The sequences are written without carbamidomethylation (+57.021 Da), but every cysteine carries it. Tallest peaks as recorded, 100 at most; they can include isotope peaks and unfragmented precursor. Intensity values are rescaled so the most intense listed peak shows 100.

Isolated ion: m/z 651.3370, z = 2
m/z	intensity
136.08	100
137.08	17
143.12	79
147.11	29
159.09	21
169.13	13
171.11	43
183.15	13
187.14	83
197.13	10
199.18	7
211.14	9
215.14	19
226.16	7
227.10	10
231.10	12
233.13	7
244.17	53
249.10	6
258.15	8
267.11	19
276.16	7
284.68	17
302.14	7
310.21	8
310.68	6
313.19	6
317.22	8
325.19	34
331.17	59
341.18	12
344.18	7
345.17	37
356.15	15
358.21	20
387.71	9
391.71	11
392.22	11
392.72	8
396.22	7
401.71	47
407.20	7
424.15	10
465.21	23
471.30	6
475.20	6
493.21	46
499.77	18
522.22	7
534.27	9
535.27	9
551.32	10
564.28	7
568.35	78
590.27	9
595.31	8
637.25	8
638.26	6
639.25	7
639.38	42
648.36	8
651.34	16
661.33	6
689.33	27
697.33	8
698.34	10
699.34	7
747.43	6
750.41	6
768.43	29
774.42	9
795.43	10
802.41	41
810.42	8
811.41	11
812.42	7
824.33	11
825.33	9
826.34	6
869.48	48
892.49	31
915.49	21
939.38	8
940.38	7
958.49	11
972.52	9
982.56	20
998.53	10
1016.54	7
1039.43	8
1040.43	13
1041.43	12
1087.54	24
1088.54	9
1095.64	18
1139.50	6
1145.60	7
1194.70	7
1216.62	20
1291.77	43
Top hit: TIEYSLYDGIK - 99%
PTMs: none
Order taken from the database: T1-I2, S5-L6, Y7-D8, G9-I10
Fragment annotation:
136.08	immonium Y
187.14	a2
147.11	y1
1087.54	y9
215.14	b2
137.08	immonium Y 13C
651.34	precursor++
958.49	y8
795.43	y7
197.13	b2-H2O
1088.54	y9 13C
317.22	y3
595.31	y5
344.18	b3
Likely also present: VAPEEHPVLLTEAPLNPK, 3+, precursor 652.03. Ions: b2 171.11, y2 244.17, y3 358.21, y4 471.30, y5 568.35, y6 639.38, y7 768.43, y8 869.48, b9 972.52, y9 982.56, y10 1095.64, y12 1291.77

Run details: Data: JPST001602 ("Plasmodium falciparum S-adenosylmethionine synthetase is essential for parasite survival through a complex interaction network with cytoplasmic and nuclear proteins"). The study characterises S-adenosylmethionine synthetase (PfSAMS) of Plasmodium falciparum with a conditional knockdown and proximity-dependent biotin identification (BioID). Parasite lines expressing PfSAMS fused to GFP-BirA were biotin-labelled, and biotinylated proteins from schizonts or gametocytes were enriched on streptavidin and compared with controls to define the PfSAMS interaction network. Experimental condition: organism: Plasmodium falciparum; strain: NF54; extract: streptavidin pull-down of biotinylated proteins; method: nanoLC-MS/MS Orbitrap Exploris 480 DDA positive mode. Digestion enzyme: trypsin. The spectra were recorded with HCD fragmentation.